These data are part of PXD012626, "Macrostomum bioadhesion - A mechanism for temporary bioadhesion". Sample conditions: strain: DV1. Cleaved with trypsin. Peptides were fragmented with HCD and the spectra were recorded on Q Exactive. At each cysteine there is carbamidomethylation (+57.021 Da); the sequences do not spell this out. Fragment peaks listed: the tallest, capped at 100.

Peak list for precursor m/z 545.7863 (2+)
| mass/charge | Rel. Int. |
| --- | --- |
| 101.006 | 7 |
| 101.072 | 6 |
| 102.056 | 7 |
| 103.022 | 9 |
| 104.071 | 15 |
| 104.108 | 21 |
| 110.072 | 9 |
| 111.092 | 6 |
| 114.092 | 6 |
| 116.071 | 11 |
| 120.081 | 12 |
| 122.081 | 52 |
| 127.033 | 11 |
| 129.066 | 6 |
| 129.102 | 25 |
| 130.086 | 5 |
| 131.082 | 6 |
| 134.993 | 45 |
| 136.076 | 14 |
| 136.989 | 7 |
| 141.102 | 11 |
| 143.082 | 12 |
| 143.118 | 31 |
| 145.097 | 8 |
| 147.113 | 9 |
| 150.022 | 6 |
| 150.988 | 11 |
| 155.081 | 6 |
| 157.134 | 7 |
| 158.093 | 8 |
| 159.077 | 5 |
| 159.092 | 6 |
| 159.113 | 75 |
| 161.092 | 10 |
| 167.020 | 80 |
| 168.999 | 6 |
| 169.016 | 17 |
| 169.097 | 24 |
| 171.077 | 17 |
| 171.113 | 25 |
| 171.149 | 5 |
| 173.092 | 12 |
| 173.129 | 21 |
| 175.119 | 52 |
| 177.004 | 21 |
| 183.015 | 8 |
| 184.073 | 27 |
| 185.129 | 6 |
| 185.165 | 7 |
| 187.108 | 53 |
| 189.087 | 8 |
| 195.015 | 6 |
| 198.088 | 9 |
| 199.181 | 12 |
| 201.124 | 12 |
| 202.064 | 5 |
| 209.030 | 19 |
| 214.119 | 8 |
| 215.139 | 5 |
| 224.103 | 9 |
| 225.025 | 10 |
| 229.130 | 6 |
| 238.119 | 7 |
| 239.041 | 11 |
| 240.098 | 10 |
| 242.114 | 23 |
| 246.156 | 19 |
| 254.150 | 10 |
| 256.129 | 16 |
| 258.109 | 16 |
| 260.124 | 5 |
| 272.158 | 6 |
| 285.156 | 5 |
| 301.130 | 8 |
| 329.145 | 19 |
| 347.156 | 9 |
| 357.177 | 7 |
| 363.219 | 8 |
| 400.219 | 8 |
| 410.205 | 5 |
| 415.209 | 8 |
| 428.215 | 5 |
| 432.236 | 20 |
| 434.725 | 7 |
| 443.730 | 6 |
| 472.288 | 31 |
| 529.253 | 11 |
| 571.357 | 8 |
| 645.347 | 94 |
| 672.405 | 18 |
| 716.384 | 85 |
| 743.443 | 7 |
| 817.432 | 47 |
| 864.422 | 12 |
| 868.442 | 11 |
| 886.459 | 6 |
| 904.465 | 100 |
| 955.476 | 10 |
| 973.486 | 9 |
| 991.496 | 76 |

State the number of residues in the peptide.
A total of 10 residues.

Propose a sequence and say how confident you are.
{"VSSTAVNWAR": "99%"}

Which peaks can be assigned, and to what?
internal AV-CO (143.118), internal TA-CO (145.097), internal TA-H2O (155.081), y(1)-NH3 (158.093), Imm-W (159.092), a(2) (159.113), internal ST-CO (161.092), b(2)-H2O (169.097), internal ST-H2O (171.077), internal AV (171.113), internal TA (173.092), y(1) (175.119), b(2) (187.108), internal ST (189.087), internal VN (214.119), y(2)-NH3 (229.130), internal STA-H2O (242.114), y(2) (246.156), b(3)-H2O (256.129), internal STA (260.124), internal AVN (285.156), internal NW (301.130), internal SSTA (347.156), b(4)-H2O (357.177), y(7)-H2O++ (400.219), y(3)-NH3 (415.209), b(5)-H2O (428.215), y(3) (432.236), y(8)-H2O++ (443.730), y(4)-NH3 (529.253), y(5) (645.347), y(6) (716.384), y(7) (817.432), y(8)-H2O (886.459), y(8) (904.465), y(9)-H2O (973.486), y(9) (991.496)

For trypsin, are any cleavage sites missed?
No missed cleavages.